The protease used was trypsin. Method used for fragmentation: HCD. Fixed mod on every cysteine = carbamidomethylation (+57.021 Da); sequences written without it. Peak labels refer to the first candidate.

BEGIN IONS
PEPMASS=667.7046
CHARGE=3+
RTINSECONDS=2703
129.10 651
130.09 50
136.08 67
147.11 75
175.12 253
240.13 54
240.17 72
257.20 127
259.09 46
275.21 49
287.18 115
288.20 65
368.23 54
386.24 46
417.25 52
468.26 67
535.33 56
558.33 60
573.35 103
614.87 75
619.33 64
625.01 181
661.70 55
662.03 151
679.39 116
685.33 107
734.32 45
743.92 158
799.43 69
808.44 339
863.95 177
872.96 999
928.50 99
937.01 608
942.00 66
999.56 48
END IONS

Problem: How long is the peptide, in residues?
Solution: Its length is 16 residues.

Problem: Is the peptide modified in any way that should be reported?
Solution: No, there is none to report.

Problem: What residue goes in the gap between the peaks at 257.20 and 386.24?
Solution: Between the peaks lies a gap of 129.04, matching glutamate (E), for which the residue mass is 129.04.

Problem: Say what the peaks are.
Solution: 175.12 y1 +R, 417.25 y3 +IE, 573.35 y4 +R, 287.18 y4(2+), 558.33 y9(2+), 614.87 y10(2+) +L, 679.39 y11(2+) +E, 743.92 y12(2+) +E, 808.44 y13(2+) +E, 872.96 y14(2+) +E, 937.01 y15(2+) +K, 625.01 y15(3+), 257.20 b2 +KK, 129.10 b2(2+), 386.24 b3 +E, 999.56 y8-NH3, 863.95 y14-H2O(2+), 928.50 y15-NH3(2+), 240.17 b2-NH3, 368.23 b3-H2O, 661.70 prec-H2O(3+), 662.03 prec-NH3(3+), 259.09 internal-EE

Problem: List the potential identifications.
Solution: KKEEEELVSLKDRIER - 99%